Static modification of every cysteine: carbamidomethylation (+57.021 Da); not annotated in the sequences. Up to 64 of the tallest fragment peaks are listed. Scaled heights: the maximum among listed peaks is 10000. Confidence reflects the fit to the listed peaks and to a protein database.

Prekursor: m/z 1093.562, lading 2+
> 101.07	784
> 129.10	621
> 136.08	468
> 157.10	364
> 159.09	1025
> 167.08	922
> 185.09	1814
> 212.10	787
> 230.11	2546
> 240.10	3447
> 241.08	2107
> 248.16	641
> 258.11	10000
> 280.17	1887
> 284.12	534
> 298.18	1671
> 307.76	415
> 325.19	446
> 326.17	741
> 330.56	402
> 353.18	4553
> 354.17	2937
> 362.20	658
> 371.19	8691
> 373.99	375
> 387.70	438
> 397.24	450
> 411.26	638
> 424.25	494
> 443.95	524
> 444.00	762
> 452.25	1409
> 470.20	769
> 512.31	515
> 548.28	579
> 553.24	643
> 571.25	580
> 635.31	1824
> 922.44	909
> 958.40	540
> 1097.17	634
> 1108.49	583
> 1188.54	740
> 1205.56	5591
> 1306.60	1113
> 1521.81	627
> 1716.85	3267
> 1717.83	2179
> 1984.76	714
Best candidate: QEIVPSLLTPGEWTSWNTK (confident, 99%)
PTMs: none; Elemental formula: C100H152N24O31; Calculated monoisotopic mass: 2185.1055 Da; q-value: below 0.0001; Observed mass: 2185.109 Da; Order not shown by the fragments: Q1-E2, P5-L8, G11-E12, W13-T14, T18-K19
Labelled peaks: 101.07 is a1, 129.10 is y1-H2O, 157.10 is internal-PS-CO, 159.09 is W immonium, 167.08 is internal-PS-H2O, 185.09 is internal-PS, 230.11 is a2, 240.10 is b2-H2O, 241.08 is b2-NH3, 248.16 is y2, 258.11 is b2, 280.17 is internal-PSL-H2O, 284.12 is internal-PGE, 298.18 is internal-PSL, 353.18 is b3-H2O, 354.17 is b3-NH3, 362.20 is y3, 371.19 is b3, 397.24 is internal-IVPS, 411.26 is internal-PSLL, 452.25 is b4-H2O, 470.20 is internal-PGEW, 512.31 is internal-PSLLT, 548.28 is y4, 571.25 is internal-PGEWT, 635.31 is y5, 922.44 is y7, 1108.49 is y9, 1188.54 is y10-NH3, 1205.56 is y10, 1306.60 is y11, 1716.85 is y15

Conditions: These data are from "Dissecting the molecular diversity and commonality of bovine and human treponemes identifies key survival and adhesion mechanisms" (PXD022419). Conditions of this sample: material: cell pellet. Digestion protease: trypsin. What were the spectra measured on? Q Exactive.